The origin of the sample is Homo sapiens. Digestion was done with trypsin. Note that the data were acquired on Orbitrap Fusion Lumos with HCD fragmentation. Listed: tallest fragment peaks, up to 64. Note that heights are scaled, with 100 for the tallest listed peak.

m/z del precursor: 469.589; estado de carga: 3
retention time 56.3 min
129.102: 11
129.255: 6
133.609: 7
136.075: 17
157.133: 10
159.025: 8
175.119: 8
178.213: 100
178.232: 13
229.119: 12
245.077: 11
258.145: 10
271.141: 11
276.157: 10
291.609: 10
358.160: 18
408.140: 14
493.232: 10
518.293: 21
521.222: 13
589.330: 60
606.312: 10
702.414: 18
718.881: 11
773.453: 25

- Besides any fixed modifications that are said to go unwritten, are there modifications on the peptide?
  Yes, the peptide bears a diglycine remnant of ubiquitin on K9.

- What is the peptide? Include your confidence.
  LDEYIAIAK(gg)EK
Certainty: confident, 99%

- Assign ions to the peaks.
  y2 276.16, y3 518.29, y4 589.33, y5 702.41, y6 773.45, b2 229.12, b3 358.16, b4 521.22, y1-H2O 129.10, y2-H2O 258.15, a4 493.23, int DE 245.08, int DEY 408.14, immonium Y 136.08

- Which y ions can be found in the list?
  y2, y3, y4, y5 and y6.